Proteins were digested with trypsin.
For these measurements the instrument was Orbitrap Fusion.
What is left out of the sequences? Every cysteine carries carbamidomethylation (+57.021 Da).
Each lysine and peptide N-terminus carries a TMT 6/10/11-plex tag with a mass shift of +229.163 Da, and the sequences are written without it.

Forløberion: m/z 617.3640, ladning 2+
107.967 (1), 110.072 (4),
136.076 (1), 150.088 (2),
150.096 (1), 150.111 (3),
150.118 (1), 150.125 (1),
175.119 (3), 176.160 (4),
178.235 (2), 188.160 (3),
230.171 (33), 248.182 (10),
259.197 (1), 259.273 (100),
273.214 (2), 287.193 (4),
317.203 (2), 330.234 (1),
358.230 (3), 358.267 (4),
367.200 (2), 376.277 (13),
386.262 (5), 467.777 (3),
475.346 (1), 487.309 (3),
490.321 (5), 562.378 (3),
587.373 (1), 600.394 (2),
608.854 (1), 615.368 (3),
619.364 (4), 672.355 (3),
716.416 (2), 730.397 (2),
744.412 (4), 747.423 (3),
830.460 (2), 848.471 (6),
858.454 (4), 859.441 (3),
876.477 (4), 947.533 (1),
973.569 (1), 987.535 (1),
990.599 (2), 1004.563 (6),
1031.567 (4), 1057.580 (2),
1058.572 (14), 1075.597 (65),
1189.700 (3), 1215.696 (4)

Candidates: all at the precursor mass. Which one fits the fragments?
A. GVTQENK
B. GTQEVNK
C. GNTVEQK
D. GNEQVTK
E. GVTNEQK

A
Totals of matched b and y ions: 12 for A, 6 for B, 5 for C, 4 for D and 9 for E.

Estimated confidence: 0.99
Fragment annotation: 376.277 (y1+); 490.321 (y2+); 619.364 (y3+); 747.423 (y4+); 848.471 (y5+); 947.533 (y6+); 287.193 (b1+); 386.262 (b2+); 487.309 (b3+); 615.368 (b4+); 744.412 (b5+); 858.454 (b6+); 730.397 (y4-NH3+); 830.460 (y5-H2O+); 259.197 (a1+); 358.267 (a2+); 587.373 (a4+); 716.416 (a5+); 608.854 (parent-NH3++); 230.171 (whole tag)